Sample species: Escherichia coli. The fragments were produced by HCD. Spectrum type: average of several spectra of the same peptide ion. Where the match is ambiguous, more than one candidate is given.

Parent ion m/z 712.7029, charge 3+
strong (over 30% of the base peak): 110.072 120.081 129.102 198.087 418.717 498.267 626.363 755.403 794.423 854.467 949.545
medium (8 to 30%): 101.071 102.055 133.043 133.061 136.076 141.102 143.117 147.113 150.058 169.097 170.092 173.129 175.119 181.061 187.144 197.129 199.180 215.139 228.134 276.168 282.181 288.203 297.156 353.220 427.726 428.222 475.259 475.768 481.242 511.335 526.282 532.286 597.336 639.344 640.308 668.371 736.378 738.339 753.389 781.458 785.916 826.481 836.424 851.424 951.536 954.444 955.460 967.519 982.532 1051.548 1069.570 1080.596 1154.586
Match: RQLLDEVQSIC[Carbamidomethyl]PPHVTIM (prob. 99%)
Modifications: carbamidomethylation on C11; Source protein: UTP--glucose-1-phosphate uridylyltransferase (galU, P0AEP3); Organism: Escherichia coli; Stretches of unproven order: R1-L4, P12-I17
Fragment ions: 755.403 -> b(6), 794.423 -> y(7), 854.467 -> b(7), 626.363 -> b(5), 110.072 -> immonium H, 954.444 -> y(8), 101.071 -> immonium Q, 1051.548 -> b(9)-H2O, 526.282 -> b(9)-H2O(2+), 1069.570 -> b(9), 150.058 -> y(1), 982.532 -> b(8), 102.055 -> immonium E, 133.043 -> immonium C(cam), 955.460 -> y(8)+i, 511.335 -> b(4), 1154.586 -> y(10), 826.481 -> a(7), 532.286 -> int. PPHVT